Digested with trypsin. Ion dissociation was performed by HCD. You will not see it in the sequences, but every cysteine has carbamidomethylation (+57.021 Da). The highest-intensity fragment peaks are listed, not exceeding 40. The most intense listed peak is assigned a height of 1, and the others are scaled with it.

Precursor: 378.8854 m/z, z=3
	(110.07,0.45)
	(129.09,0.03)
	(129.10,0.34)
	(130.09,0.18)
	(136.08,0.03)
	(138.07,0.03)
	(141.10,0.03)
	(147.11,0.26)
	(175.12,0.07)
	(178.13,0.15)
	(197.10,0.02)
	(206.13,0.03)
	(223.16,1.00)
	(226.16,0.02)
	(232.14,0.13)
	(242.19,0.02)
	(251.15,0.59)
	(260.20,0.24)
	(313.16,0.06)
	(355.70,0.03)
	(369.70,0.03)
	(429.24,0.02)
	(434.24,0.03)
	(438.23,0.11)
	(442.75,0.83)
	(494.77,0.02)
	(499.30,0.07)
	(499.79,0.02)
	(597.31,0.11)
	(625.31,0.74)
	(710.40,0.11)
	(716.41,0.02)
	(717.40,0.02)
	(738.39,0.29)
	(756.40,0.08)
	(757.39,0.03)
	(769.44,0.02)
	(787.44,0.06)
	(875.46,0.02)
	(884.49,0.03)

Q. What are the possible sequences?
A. HIPANRGEIK - 99%

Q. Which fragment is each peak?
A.
110.07	immonium H
129.10	y1-H2O
130.09	y1-NH3
147.11	y1
223.16	a2
242.19	y2-H2O
251.15	b2
260.20	y2
429.24	y4-NH3
434.24	y8-NH3^2
438.23	b8^2
442.75	y8^2
494.77	b9^2
499.30	y9^2
625.31	int(PANRGE)
716.41	y6
769.44	y7-H2O
787.44	y7
875.46	b8
884.49	y8

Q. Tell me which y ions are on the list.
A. y1, y2, y6, y7, y8 and y9.

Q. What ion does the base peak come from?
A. The peak at m/z 223.16 is assigned to a2, which represents the first 2 residues (HI), charge 1+, minus CO.

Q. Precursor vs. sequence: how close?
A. By calculation the m/z is 378.8841, which means an error of +3.4 ppm.

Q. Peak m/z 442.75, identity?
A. m/z 442.75 corresponds to y8^2, i.e. the last 8 residues (PANRGEIK), charge 2+.